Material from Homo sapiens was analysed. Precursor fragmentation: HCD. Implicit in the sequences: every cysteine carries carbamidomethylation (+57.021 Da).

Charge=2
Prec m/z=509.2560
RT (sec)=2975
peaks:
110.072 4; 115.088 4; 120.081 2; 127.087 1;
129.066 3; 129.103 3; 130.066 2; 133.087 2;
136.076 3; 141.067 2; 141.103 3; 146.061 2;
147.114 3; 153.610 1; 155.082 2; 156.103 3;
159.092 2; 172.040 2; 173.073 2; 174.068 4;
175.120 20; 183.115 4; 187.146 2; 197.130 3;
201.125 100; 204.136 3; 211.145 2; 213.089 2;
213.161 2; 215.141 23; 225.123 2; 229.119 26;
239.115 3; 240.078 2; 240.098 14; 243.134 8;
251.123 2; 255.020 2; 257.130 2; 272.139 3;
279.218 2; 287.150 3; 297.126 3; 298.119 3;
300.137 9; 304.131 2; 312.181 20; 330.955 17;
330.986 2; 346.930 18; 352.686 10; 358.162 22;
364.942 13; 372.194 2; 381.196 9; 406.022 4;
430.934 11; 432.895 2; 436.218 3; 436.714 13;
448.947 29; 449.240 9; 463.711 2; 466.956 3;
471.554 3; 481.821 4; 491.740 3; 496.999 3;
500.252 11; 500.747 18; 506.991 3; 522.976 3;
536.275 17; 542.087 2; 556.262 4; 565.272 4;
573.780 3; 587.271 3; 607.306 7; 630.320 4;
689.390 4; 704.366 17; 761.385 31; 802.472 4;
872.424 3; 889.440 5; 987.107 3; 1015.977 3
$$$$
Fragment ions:
ion	m/z
y1 +R	175.12
y2 +H	312.18
y3 +H	449.24
y4 +S	536.28
y5 +A	607.31
y6 +P	704.37
y6^2	352.69
y7 +G	761.39
y7^2	381.20
y8 +Q	889.44
b2 +QQ	257.13
y7-18^2	372.19
y8-17	872.42
y8-18^2	436.22
y8-17^2	436.71
b2-18	239.12
b2-17	240.10
b3-17	297.13
parent-18^2	500.25
parent-17^2	500.75
imm. H	110.07
Assignment: QQGPASHHR
Confidence: 99%
Mods: none
Theoretical neutral mass: 1016.4900 Da
Mass error: +7.3 ppm
Matched intensity: 34%
Organism: Homo sapiens
Precursor neutral mass: 1016.497 Da